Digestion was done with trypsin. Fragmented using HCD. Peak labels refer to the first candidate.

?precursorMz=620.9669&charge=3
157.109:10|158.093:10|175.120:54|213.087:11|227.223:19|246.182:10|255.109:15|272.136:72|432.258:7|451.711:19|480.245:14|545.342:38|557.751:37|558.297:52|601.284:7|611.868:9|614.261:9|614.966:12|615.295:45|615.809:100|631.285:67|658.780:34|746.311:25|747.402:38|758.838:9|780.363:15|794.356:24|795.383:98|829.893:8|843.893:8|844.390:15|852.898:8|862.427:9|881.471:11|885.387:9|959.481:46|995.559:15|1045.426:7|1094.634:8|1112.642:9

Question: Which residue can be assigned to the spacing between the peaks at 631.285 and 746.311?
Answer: Observed 115.026, residue mass 115.027, matched to aspartate (D).

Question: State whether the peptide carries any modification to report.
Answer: Affirmative: deamidation on N5.

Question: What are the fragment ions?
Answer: 175.12 [y1 +R], 432.26 [y4 +SAV], 545.34 [y5 +L], 747.40 [y7 +SD], 862.43 [y8 +D], 959.48 [y9 +P], 480.25 [y9++], 558.30 [y10++ +R], 615.81 [y11++ +D], 795.38 [y14++ +PFN(deam)], 852.90 [y15++ +D], 272.14 [b2 +RD], 631.29 [b5 +PFN(deam)], 746.31 [b6 +D], 451.71 [b7++ +R], 557.75 [b9++ +PD], 658.78 [b11++ +SD], 758.84 [b13++ +LS], 794.36 [b14++ +A], 843.89 [b15++ +V], 157.11 [y1-H2O], 158.09 [y1-NH3], 844.39 [y15-NH3++], 255.11 [b2-NH3], 614.26 [b5-NH3], 885.39 [b7-NH3], 614.97 [precursor-H2O+++], 615.30 [precursor-NH3+++], 213.09 [int. DP]

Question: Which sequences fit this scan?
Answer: RDPFN(deam)DRPDSDLSAVR
Confidence in the match: 0.99

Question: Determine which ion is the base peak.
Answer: m/z 615.809 corresponds to y11++, i.e. the last 11 residues (DRPDSDLSAVR), charge 2+.

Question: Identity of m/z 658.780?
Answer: m/z 658.780: b11++, the first 11 residues (RDPFNDRPDSD), charge 2+.

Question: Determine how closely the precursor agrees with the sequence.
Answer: m/z calculated: 620.9660. Resulting error: +1.4 ppm.